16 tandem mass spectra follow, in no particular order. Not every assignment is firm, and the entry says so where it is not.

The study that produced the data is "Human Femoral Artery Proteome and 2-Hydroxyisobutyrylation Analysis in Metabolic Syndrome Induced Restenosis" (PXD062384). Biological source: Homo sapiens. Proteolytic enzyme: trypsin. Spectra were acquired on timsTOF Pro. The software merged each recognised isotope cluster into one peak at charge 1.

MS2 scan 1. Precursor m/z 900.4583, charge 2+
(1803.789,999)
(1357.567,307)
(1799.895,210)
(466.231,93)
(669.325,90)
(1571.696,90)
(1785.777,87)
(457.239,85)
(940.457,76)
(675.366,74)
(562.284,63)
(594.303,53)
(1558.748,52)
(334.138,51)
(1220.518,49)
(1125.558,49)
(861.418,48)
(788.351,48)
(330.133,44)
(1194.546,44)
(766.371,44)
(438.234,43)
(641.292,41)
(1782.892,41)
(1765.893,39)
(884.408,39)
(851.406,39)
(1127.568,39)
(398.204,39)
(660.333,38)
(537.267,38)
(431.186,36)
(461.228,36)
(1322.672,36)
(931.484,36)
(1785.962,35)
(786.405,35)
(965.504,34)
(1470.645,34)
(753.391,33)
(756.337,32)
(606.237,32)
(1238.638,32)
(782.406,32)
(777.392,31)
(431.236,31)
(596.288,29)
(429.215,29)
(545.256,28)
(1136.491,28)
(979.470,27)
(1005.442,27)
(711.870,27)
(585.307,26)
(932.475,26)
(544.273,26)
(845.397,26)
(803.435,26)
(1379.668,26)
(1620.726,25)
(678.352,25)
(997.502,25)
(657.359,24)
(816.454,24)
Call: TLNQPDSQLQLTTGNGL
Reliability: high, 90%
Assigned peaks: 461.23 = y5; 562.28 = y6; 675.37 = y7; 803.44 = y8; 457.24 = b4; 669.33 = b6; 884.41 = b8; 997.50 = b9; 1125.56 = b10; 1238.64 = b11; 544.27 = y6-H2O; 545.26 = y6-NH3; 657.36 = y7-H2O; 786.41 = y8-NH3; 537.27 = b5-NH3; 979.47 = b9-H2O; 1322.67 = b12-NH3

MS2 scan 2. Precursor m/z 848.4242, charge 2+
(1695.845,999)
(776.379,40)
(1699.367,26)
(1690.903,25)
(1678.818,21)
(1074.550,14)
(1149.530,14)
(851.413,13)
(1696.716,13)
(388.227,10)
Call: FLEQQNAALAAEVNR with a sodium ion in place of a proton (+21.982 Da); the site is not settled
Reliability: very low, 30%
Assigned peaks: 388.23 = y3; 1695.85 = prec

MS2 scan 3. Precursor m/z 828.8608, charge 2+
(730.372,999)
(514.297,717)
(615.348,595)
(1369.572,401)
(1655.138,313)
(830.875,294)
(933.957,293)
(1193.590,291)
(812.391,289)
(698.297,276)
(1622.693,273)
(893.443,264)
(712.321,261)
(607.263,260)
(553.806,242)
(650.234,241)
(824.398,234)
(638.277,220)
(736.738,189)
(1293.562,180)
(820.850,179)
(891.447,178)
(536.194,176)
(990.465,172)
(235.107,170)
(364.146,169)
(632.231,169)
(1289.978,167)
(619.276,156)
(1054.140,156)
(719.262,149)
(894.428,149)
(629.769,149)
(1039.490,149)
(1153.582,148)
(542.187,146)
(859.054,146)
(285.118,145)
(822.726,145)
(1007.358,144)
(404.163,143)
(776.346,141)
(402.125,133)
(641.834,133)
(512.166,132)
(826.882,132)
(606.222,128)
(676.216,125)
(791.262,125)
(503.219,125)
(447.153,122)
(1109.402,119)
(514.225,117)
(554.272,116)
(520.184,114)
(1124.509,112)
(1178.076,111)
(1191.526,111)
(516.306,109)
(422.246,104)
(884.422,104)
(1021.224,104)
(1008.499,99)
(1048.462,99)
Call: SFEGN(deam)NNYDTPELR
Reliability: low, 50%
Not ruled out: SFEGNN(deam)NYDTPELR, very low, 35%; SFEGNNN(deam)YDTPELR, very low, 10%
The fragments leave the site open.
Assigned peaks (best match): 514.30 = y4; 615.35 = y5; 730.37 = y6; 893.44 = y7; 1293.56 = y11; 235.11 = b2; 364.15 = b3; 536.19 = b5; 650.23 = b6; 990.47 = y8-NH3; 638.28 = y11-H2O++; 776.35 = y13-H2O++; 632.23 = b6-H2O

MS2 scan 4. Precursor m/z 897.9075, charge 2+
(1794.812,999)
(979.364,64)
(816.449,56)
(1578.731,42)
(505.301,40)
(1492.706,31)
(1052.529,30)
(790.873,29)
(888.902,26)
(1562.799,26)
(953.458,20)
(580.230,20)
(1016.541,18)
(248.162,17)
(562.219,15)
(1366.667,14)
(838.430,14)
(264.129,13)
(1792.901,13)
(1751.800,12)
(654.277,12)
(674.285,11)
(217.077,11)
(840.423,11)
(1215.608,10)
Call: TDSFEYVDPVDGTVTK with a sodium ion in place of a proton (+21.982 Da) (unlocalised)
Reliability: low, 40%
Assigned peaks: 248.16 = y2; 505.30 = y5; 838.43 = y8; 953.46 = y9; 1052.53 = y10; 1215.61 = y11; 1578.73 = y14; 580.23 = b5; 562.22 = b5-H2O; 888.90 = prec-H2O++; 1794.81 = prec

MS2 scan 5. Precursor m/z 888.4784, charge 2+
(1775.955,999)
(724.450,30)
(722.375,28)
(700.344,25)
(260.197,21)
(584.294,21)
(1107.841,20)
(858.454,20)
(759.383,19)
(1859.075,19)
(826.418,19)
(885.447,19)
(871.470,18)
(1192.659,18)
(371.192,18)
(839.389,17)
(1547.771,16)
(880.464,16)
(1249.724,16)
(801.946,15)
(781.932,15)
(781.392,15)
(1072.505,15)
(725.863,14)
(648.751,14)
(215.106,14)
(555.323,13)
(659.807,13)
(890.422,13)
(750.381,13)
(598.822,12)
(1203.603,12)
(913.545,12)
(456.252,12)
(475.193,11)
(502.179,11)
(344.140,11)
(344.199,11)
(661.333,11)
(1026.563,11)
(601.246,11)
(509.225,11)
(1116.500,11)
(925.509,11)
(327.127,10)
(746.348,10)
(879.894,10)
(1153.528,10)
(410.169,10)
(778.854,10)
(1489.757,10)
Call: no reliable match

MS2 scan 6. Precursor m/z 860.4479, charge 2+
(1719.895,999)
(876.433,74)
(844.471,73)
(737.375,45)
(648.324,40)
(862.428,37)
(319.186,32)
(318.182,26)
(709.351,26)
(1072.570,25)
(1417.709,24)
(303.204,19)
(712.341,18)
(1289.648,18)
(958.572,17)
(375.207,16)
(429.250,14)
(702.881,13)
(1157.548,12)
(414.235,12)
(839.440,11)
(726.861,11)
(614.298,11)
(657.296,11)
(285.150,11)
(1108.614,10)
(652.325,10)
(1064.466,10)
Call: VFAVGVRN(deam)IDSEEVGK
Reliability: low, 40%
Assigned peaks: 303.20 = y3; 648.32 = y6; 876.43 = y8; 652.33 = y12++; 737.38 = y14++; 318.18 = b3; 844.47 = b8; 1072.57 = b10; 1417.71 = b13; 709.35 = b13++; 414.24 = y4-H2O; 1719.90 = prec

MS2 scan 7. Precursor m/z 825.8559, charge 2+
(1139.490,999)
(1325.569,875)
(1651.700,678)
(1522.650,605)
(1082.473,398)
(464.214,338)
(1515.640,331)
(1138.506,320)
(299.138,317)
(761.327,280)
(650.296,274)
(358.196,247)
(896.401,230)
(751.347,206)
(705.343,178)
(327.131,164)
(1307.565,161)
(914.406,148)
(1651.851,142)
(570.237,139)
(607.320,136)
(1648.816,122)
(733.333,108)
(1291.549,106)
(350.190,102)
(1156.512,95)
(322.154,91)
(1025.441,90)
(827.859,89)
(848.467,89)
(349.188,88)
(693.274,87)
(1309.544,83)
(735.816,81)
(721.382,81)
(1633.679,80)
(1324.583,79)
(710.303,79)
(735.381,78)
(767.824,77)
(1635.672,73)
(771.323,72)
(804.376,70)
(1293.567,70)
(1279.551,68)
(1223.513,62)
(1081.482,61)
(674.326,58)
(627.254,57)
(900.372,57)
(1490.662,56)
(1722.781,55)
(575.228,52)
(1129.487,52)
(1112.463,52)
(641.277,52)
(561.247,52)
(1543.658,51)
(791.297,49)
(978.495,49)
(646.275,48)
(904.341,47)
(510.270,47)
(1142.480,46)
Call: not identified

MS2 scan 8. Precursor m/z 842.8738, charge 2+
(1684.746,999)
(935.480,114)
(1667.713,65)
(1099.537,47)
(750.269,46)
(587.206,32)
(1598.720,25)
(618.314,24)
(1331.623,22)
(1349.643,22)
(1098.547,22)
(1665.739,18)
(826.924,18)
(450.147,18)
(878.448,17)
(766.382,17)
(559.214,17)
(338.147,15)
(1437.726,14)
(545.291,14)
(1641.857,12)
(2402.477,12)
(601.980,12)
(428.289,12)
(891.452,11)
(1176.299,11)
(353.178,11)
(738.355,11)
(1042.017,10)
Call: C(cys)INHYGGYLC(cam)LPR
Reliability: high, 85%
Assigned peaks: 545.29 = y4; 878.45 = y7; 935.48 = y8; 1098.55 = y9; 618.31 = y10++; 1349.64 = y11; 450.15 = b3; 587.21 = b4; 750.27 = b5; 559.21 = a4; 1684.75 = prec

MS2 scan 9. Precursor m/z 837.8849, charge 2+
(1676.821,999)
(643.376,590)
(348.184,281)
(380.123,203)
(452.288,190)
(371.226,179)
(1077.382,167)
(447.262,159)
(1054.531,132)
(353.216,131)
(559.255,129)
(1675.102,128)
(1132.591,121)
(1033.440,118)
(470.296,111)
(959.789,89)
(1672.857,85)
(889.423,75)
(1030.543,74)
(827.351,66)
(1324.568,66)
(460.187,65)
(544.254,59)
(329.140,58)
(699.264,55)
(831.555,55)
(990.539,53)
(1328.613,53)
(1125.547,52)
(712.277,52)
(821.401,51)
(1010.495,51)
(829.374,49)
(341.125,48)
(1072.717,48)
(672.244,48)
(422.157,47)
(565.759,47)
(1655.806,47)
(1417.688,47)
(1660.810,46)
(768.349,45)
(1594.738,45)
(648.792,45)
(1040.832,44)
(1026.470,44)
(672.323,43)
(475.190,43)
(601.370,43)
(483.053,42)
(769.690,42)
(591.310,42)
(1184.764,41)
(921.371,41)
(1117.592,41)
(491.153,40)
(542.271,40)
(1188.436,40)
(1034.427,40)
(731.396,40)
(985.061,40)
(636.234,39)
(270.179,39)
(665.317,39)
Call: GLVTVKPC(cam)YNYC(cam)SN
Reliability: high, 85%
Assigned peaks: 380.12 = y3; 1077.38 = y8; 270.18 = b3; 371.23 = b4; 470.30 = b5; 1132.59 = b10; 1188.44 = y9-NH3; 353.22 = b4-H2O; 452.29 = b5-H2O; 829.37 = prec-NH3++

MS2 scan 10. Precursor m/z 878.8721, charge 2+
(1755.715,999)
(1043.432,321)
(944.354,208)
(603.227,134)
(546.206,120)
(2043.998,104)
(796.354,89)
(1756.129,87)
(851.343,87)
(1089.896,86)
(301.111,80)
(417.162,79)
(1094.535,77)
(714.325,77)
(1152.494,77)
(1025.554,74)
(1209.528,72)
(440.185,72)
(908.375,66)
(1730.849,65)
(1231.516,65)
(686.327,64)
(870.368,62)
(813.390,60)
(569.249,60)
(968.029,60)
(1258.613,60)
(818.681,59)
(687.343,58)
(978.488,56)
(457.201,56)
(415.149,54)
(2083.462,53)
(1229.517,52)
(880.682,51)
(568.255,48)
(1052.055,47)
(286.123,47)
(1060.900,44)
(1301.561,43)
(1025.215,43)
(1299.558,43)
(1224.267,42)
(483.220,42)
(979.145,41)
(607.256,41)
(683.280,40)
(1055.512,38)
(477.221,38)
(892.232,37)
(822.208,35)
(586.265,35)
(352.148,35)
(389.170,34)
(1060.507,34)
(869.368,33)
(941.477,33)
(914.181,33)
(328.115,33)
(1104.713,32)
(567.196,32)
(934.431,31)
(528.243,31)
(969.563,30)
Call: NINDAWVC(cam)TN(deam)DMFR
Reliability: low, 40%
Assigned peaks: 568.26 = y4; 683.28 = y5; 944.35 = y7; 1043.43 = y8; 1229.52 = y9; 457.20 = b4; 528.24 = b5; 714.33 = b6; 813.39 = b7; 440.19 = b4-NH3; 796.35 = b7-NH3; 686.33 = a6; 870.37 = prec-NH3++

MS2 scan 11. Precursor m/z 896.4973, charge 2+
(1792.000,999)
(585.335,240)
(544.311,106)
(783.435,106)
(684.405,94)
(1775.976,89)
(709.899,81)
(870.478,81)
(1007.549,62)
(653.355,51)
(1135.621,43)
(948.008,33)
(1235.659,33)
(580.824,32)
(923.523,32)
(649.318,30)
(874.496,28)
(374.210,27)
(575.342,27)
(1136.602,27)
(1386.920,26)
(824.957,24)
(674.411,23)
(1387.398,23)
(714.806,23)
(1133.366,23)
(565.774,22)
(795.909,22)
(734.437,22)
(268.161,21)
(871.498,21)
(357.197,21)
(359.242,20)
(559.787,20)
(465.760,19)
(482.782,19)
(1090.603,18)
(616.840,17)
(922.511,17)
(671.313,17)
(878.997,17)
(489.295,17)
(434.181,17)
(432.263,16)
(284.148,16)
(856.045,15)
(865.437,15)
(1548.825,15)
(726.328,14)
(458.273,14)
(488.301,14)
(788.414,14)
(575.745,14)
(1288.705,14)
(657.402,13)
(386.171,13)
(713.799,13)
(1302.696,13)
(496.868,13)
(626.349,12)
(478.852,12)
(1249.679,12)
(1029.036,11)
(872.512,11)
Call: (+26)-VTFLGLQHWVPELAR
Reliability: high, 90%
Assigned peaks: 359.24 = y3; 585.34 = y5; 684.41 = y6; 870.48 = y7; 1007.55 = y8; 1135.62 = y9; 653.36 = y11++; 709.90 = y12++; 783.44 = y13++; 374.21 = b3; 544.31 = b5; 657.40 = b6; 922.51 = b8; 559.79 = y9-NH3++; 1288.71 = y11-NH3; 1548.83 = y13-NH3; 824.96 = y14-H2O++; 1090.60 = b9-H2O; 1792.00 = prec

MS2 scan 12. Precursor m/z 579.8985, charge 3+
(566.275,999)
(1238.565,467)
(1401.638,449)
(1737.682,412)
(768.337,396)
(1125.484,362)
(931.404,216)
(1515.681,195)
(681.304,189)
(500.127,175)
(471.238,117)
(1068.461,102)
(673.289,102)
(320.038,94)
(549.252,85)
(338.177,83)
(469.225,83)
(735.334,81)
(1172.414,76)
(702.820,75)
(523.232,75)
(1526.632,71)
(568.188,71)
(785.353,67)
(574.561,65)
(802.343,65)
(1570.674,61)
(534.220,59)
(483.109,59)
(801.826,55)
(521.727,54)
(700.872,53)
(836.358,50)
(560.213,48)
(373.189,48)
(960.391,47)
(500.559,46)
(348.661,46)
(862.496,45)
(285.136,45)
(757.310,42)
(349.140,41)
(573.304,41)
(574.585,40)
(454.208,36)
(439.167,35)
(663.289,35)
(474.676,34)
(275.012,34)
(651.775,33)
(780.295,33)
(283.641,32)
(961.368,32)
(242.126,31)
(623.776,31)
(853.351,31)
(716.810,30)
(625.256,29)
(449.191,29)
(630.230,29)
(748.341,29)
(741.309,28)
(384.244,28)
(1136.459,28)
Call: C(cys)NYLGHYSDPMYR
Reliability: high, 90%
Assigned peaks: 338.18 = y2; 469.23 = y3; 566.28 = y4; 283.64 = y4++; 681.30 = y5; 768.34 = y6; 931.40 = y7; 1068.46 = y8; 1125.48 = y9; 1238.57 = y10; 1401.64 = y11; 1515.68 = y12; 500.13 = b3; 1172.41 = b9; 549.25 = y4-NH3; 663.29 = y5-H2O; 320.04 = b2-NH3; 483.11 = b3-NH3; 1737.68 = prec; 471.24 = internal YLGH

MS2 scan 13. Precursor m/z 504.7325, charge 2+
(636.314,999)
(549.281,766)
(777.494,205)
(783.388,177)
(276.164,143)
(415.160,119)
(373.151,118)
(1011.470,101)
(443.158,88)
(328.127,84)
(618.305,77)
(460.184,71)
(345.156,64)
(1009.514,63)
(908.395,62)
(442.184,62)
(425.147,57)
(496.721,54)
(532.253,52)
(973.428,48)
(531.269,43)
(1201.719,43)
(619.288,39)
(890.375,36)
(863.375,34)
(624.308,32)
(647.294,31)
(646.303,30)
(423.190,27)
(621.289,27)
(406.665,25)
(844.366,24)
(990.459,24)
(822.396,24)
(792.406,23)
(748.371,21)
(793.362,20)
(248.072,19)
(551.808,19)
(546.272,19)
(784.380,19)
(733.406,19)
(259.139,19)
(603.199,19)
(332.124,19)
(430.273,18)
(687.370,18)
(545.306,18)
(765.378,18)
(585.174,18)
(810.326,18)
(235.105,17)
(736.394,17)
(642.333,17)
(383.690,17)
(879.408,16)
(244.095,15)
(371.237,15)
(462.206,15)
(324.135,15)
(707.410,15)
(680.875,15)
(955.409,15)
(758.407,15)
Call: E(-h2o)NFSC(cam)LTR
Reliability: high, 85%
Assigned peaks: 276.16 = y2; 549.28 = y4; 636.31 = y5; 783.39 = y6; 373.15 = b3; 460.18 = b4; 259.14 = y2-NH3; 371.24 = y3-H2O; 531.27 = y4-H2O; 532.25 = y4-NH3; 618.31 = y5-H2O; 619.29 = y5-NH3; 765.38 = y6-H2O; 879.41 = y7-H2O; 443.16 = b4-NH3; 345.16 = a3; 248.07 = internal SC(cam)

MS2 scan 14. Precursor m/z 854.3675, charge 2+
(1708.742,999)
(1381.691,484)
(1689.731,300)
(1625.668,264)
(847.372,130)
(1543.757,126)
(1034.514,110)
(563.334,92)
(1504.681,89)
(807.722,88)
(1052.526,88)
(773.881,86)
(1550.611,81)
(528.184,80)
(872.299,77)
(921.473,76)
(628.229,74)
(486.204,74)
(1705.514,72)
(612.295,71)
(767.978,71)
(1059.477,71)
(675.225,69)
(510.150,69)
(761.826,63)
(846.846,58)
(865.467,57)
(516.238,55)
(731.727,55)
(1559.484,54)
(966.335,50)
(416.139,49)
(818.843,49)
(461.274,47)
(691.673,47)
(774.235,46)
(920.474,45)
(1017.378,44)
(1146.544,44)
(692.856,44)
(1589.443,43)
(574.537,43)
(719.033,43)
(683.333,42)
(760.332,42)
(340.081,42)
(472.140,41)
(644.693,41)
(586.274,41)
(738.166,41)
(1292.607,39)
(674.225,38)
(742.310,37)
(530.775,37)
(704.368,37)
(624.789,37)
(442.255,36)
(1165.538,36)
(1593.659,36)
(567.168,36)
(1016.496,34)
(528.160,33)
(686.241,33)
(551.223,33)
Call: GQN(deam)DEENTQETSQVK
Reliability: low, 60%
Not ruled out: GQ(deam)NDEENTQETSQVK, very low, 15%
The fragments leave the site open.
Assigned peaks (best match): 461.27 = y4; 920.47 = y8; 1034.51 = y9; 1292.61 = y11; 761.83 = y13++; 416.14 = b4; 674.23 = b6; 1017.38 = b9; 1016.50 = y9-H2O; 1146.54 = y10-NH3; 528.16 = b5-NH3; 872.30 = b8-NH3

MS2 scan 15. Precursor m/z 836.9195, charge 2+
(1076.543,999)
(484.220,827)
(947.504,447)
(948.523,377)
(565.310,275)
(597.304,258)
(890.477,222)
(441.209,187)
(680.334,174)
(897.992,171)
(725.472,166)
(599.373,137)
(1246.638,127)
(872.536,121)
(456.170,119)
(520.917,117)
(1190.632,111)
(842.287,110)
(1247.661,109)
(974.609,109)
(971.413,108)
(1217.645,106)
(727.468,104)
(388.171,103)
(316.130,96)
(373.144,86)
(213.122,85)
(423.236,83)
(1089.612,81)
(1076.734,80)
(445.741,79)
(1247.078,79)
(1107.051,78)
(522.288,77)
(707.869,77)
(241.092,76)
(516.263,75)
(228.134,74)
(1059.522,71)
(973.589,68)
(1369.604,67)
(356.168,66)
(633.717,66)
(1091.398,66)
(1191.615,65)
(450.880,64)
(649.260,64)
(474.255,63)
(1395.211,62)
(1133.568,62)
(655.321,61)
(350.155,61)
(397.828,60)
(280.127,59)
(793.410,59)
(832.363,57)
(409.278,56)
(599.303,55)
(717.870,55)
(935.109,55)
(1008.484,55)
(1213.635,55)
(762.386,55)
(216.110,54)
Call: (+26)-DVWGIEGPIDAAFTR
Reliability: high, 85%
Assigned peaks: 423.24 = y3; 565.31 = y5; 680.33 = y6; 793.41 = y7; 890.48 = y8; 445.74 = y8++; 947.50 = y9; 474.26 = y9++; 1076.54 = y10; 1246.64 = y12; 484.22 = b4; 597.30 = b5; 1059.52 = y10-NH3; 707.87 = y13-H2O++; 213.12 = a2

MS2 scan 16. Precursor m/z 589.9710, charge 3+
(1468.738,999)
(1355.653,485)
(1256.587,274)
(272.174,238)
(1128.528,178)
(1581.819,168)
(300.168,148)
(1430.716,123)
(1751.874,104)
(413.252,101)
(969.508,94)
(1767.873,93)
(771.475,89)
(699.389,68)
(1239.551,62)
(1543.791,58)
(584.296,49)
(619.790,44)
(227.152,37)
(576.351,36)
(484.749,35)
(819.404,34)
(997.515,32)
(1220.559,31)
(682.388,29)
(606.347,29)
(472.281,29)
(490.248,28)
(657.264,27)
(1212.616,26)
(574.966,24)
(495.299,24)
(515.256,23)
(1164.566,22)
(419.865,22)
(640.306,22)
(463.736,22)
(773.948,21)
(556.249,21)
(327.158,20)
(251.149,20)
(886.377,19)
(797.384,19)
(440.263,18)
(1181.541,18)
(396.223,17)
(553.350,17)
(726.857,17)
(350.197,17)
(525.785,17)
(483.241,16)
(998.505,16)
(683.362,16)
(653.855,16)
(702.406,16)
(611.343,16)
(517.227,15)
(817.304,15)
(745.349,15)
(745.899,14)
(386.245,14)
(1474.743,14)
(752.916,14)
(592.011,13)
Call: WIIVQC(cam)GPDVGRPDR
Reliability: very high, 99%
Assigned peaks: 699.39 = y6; 350.20 = y6++; 484.75 = y9++; 1128.53 = y10; 1256.59 = y11; 1355.65 = y12; 1468.74 = y13; 490.25 = y13+++; 1581.82 = y14; 300.17 = b2; 413.25 = b3; 797.38 = b14++; 556.25 = y10-NH3++; 1239.55 = y11-NH3; 619.79 = y11-H2O++; 272.17 = a2; 584.30 = prec-NH3+++